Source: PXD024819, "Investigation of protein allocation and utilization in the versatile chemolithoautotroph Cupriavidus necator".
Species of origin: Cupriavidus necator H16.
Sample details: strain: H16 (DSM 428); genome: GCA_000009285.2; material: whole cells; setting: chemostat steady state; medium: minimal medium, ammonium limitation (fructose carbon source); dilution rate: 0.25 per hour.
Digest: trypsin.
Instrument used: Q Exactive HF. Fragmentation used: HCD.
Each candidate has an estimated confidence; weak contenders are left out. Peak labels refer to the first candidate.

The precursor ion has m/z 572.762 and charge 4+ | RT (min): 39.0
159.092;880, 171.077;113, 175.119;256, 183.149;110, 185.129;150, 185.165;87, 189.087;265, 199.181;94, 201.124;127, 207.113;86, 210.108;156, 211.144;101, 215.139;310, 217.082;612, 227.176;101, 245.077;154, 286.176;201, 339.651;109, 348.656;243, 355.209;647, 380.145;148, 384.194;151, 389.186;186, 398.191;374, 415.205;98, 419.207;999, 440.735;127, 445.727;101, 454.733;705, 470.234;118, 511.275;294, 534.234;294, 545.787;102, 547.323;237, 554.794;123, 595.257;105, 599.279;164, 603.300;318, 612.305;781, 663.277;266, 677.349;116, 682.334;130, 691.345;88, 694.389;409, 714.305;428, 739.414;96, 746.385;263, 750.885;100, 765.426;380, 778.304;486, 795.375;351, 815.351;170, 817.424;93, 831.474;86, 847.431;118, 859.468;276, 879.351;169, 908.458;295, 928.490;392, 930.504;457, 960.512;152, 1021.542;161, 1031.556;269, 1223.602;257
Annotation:
mz,ion
175.12,y1
419.21,y3
210.11,y3 2+
534.23,y4
663.28,y5
778.30,y6
879.35,y7
595.26,b5
348.66,b6 2+
795.38,b7
398.19,b7 2+
908.46,b8
454.73,b8 2+
1021.54,b9
511.28,b9 2+
554.79,b10 2+
1223.60,b11
612.31,b11 2+
355.21,y3-CH4SO
470.23,y4-CH4SO
599.28,y5-CH4SO
714.31,y6-CH4SO
815.35,y7-CH4SO
339.65,b6-H2O 2+
389.19,b7-H2O 2+
445.73,b8-H2O 2+
545.79,b10-H2O 2+
603.30,b11-H2O 2+
189.09,internal-TD-CO
199.18,internal-LL-CO
201.12,internal-TV
217.08,internal-TD
227.18,internal-LL
245.08,internal-DE
159.09,imm(W)
Proposed peptide: ADRDHTVLLSDWTDEDPM(ox)R - high, 99%
Modified residues: oxidation on M18; Molecular formula: C95H146N28O36S; Share of listed intensity explained: 67%; Cleavages seen: 13 of 18; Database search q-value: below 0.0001; Protein's organism: Cupriavidus necator; Measured neutral mass: 2287.019 Da; Residues whose order the peaks leave open: A1-H5, P17-M18